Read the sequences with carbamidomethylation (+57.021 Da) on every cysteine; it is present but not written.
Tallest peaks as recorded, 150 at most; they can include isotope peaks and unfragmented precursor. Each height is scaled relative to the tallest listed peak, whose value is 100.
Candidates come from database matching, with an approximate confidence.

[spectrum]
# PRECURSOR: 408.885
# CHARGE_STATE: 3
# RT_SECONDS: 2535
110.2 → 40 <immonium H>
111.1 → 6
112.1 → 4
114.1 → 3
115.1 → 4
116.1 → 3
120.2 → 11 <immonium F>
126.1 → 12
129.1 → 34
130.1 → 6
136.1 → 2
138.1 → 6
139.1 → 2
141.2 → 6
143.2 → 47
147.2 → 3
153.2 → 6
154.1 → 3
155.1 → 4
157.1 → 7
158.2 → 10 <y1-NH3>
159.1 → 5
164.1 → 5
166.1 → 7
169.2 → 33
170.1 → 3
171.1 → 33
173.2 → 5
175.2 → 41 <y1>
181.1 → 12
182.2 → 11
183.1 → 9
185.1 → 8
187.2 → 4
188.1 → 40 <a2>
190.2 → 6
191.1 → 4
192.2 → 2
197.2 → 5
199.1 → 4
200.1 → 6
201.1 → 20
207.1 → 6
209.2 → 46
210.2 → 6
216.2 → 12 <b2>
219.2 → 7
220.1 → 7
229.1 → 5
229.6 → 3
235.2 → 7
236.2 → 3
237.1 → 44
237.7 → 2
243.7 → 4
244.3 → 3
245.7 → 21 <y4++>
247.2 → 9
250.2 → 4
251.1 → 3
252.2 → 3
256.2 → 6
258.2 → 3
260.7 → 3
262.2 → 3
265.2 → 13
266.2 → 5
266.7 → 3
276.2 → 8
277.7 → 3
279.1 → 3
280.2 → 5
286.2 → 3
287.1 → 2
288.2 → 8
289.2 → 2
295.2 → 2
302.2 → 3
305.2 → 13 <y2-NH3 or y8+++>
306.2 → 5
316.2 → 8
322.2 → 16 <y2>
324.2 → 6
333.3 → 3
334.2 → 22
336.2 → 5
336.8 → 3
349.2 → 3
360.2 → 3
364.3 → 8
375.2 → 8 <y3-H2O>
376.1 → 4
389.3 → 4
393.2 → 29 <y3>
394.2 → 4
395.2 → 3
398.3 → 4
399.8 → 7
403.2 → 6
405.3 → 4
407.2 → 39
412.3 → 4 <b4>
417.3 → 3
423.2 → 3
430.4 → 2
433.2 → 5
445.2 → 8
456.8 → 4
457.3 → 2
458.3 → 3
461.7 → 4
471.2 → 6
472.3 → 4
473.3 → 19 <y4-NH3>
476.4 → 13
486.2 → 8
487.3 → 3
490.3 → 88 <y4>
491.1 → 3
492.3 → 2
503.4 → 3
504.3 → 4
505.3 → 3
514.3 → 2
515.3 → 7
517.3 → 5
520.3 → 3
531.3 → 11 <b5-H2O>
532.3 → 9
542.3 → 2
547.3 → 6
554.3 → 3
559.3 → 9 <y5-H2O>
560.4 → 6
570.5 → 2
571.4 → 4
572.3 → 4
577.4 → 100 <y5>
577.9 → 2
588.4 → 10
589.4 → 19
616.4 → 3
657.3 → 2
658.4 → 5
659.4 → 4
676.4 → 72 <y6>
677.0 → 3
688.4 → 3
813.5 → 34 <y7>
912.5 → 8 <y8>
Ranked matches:
1. NTPVHVSPAFR [0.99]
Monoisotopic mass: 1223.6411 Da | Intensity explained: 39% | Source protein: Small ribosomal subunit protein uS17 (AB1Y20_013317, A0AB34IKV7) | Position in protein: 114-124 | Taxon: Prymnesium parvum | Neutral mass: 1223.633 Da | Stretches of unproven order: N1-T2

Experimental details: The sample comes from Prymnesium parvum. Sample details: strain: 12B1; material: lyophilized cell pellet; extract: tryptic peptides (urea/SDS lysate). Digestion: trypsin. Mass spectrometer: Orbitrap Fusion. Fragmentation method: HCD. Fragment masses are of low resolution, good to about 0.5 m/z.